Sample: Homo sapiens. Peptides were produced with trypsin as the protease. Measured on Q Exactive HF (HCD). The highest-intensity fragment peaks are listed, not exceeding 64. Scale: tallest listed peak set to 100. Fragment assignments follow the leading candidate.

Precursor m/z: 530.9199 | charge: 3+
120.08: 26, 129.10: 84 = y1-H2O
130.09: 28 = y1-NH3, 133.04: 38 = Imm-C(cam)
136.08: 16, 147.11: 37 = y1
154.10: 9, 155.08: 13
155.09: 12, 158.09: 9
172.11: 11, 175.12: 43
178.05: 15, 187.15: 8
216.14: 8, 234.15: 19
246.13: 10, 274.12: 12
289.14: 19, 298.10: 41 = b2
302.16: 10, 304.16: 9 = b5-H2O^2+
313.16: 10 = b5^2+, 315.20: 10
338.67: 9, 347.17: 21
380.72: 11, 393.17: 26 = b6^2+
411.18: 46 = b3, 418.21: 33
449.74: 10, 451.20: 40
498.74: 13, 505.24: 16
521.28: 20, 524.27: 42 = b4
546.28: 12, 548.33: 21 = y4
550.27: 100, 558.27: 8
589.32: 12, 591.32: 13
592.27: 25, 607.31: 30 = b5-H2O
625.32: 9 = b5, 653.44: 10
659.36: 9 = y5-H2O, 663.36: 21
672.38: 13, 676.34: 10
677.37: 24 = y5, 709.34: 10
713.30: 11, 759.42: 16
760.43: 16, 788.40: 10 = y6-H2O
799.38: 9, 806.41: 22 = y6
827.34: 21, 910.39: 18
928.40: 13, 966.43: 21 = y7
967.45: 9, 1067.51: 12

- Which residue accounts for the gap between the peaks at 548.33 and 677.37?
  For a gap of 129.04, the match is glutamate (E), with residue mass 129.04.

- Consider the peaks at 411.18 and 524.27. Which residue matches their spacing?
  The observed gap, 113.09, agrees with the residue mass of leucine or isoleucine (L/I), 113.08.

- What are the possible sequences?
  HC[Carbamidomethyl]LLTC[Carbamidomethyl]EEC[Carbamidomethyl]KIK, probability 99%

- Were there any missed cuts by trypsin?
  1 altogether: after K10.

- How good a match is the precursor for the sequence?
  The calculated m/z comes out at 530.9194, for an error of +0.9 ppm.